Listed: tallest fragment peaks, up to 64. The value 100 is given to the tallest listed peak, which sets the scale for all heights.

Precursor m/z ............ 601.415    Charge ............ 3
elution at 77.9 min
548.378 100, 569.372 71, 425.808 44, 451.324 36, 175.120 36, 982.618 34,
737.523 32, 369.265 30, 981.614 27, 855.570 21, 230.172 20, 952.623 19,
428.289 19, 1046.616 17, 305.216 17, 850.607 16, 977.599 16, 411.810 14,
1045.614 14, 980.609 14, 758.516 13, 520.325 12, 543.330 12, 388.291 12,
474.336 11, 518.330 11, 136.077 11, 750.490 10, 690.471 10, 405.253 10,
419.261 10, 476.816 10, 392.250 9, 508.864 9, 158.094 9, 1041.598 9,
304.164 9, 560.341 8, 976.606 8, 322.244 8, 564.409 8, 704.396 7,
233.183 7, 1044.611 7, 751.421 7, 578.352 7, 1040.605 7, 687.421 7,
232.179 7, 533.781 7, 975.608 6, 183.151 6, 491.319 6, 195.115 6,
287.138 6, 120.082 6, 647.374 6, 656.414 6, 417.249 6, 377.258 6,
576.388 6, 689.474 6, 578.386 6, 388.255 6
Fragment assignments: 451.324 is y1, 548.378 is y2, 758.516 is y4, 855.570 is y5, 428.289 is y5^2+, 952.623 is y6, 476.816 is y6^2+, 737.523 is b1, 369.265 is b1^2+, 850.607 is b2, 425.808 is b2^2+, 474.336 is b3^2+, 405.253 is internal IPPP, 305.216 is intact tag
Leading candidate: [TMTpro]-K[TMTpro]IPPPIPK[TMTpro] (confident, 99%)
Formula: C68[13C]21H151N13[15N]6O18
Bond coverage: 6 of 7
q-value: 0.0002
Protein match: Disks large-associated protein 2 (Dlgap2, Q8BJ42)
Protein's organism: Mus musculus
Precursor neutral mass: 1801.223 Da
Order taken from the database: P5-I6

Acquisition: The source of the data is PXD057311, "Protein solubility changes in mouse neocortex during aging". The sample under study is from Mus musculus. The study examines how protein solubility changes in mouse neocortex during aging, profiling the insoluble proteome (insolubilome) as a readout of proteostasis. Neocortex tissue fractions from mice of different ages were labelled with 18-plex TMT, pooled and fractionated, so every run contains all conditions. Sample conditions: run type: fraction series; material: neocortex; fraction: basic pH fraction 42. The protein sample was treated with trypsin for digestion. Spectra from Orbitrap Exploris 480, fragmentation method HCD.